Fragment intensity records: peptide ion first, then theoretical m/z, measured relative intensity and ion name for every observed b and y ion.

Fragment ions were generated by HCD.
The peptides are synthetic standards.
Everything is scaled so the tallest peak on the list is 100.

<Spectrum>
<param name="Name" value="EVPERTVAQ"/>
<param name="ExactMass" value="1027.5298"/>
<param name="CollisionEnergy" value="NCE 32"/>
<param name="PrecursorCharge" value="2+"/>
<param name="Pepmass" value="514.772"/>
<mz>147.08 218.11 229.12 400.72 574.33 703.37 800.43 882.47</mz>
<intensity>26 13 7 57 5 11 100 3</intensity>
<label>"y1" "y2" "b2" "y7(2+)" "y5" "y6" "y7" "b8"</label>
</Spectrum>

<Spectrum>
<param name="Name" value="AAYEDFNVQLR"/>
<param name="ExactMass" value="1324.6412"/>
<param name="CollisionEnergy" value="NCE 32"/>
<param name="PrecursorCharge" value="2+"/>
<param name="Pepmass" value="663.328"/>
<mz>143.08 175.12 288.20 306.14 416.26 435.19 515.33 550.21 592.29 629.37 776.44 891.47 1020.51 1183.57 1254.61</mz>
<intensity>15 22 19 20 39 4 25 3 2 41 57 100 71 21 2</intensity>
<label>"b2" "y1" "y2" "b3" "y3" "b4" "y4" "b5" "y9(2+)" "y5" "y6" "y7" "y8" "y9" "y10"</label>
</Spectrum>

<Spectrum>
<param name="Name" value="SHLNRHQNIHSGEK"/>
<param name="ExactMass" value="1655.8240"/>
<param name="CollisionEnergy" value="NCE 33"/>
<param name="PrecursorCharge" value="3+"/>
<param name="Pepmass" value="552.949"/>
<mz>147.11 167.09 225.10 333.18 338.18 420.21 437.23 494.25 550.79 557.27 619.32 660.33 691.35 716.87 755.87 1100.57</mz>
<intensity>25 7 79 9 8 21 13 15 9 21 16 37 12 100 31 14</intensity>
<label>"y1" "y3(2+)" "b2" "y3" "b3" "y4" "b7(2+)" "b8(2+)" "b9(2+)" "y5" "b10(2+)" "y11(2+)" "b12(2+)" "y12(2+)" "b13(2+)" "b9"</label>
</Spectrum>

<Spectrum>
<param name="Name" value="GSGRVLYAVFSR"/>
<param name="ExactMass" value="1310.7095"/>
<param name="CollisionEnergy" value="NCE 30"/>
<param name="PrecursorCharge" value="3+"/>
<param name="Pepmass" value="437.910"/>
<mz>145.06 175.12 254.65 262.15 285.67 358.18 367.20 402.72 409.22 457.25 508.29 570.34 579.32 584.34 733.40 742.39 804.44 855.47 903.50</mz>
<intensity>3 29 4 21 4 11 2 2 100 11 62 35 60 21 26 19 40 1 3</intensity>
<label>"b2" "y1" "y4(2+)" "y2" "b6(2+)" "b4" "b7(2+)" "b8(2+)" "y3" "b5" "y4" "b6" "y5" "y10(2+)" "b7" "y6" "b8" "y7" "b9"</label>
</Spectrum>

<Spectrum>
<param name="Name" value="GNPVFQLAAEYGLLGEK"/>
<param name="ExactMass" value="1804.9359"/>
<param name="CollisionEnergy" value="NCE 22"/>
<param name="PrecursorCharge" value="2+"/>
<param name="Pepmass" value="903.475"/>
<mz>147.11 172.07 269.12 276.16 333.18 368.19 446.26 515.26 559.34 616.37 643.32 719.88 756.40 779.43 817.94 827.44 898.48 908.47 979.51 1027.52 1050.55 1163.63 1190.58 1247.61 1291.69 1360.69 1438.76 1473.77 1537.83 1634.88</mz>
<intensity>5 3 17 3 25 39 11 21 5 22 17 3 31 23 100 26 14 23 47 9 54 28 7 2 26 4 35 5 2 1</intensity>
<label>"y1" "b2" "b3" "y2" "y3" "b4" "y4" "b5" "y5" "y6" "b6" "y13(2+)" "b7" "y7" "y15(2+)" "b8" "b9" "y8" "y9" "b10" "y10" "y11" "b11" "b12" "y12" "b13" "y13" "b14" "y14" "y15"</label>
</Spectrum>

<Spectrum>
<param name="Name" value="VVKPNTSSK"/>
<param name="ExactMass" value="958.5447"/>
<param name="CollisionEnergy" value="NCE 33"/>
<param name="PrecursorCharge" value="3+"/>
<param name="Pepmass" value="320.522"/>
<mz>147.11 199.14 234.14 317.16 321.18 381.21 422.22 536.27 633.32 761.42</mz>
<intensity>33 2 34 9 21 7 21 20 100 3</intensity>
<label>"y1" "b2" "y2" "y6(2+)" "y3" "y7(2+)" "y4" "y5" "y6" "y7"</label>
</Spectrum>

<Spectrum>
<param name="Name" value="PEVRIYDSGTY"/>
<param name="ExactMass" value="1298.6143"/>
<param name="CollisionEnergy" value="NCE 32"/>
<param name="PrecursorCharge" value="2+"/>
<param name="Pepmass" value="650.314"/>
<mz>182.08 227.10 283.13 326.17 437.23 480.74 482.27 509.25 537.27 559.78 595.36 758.42 873.45 960.48 974.46 1017.50 1073.53 1118.55 1202.57</mz>
<intensity>100 21 39 4 22 12 14 16 10 15 13 23 78 29 3 95 22 32 9</intensity>
<label>"y1" "b2" "y2" "b3" "b7(2+)" "b8(2+)" "b4" "b9(2+)" "y9(2+)" "b10(2+)" "b5" "b6" "b7" "b8" "y8" "b9" "y9" "b10" "y10"</label>
</Spectrum>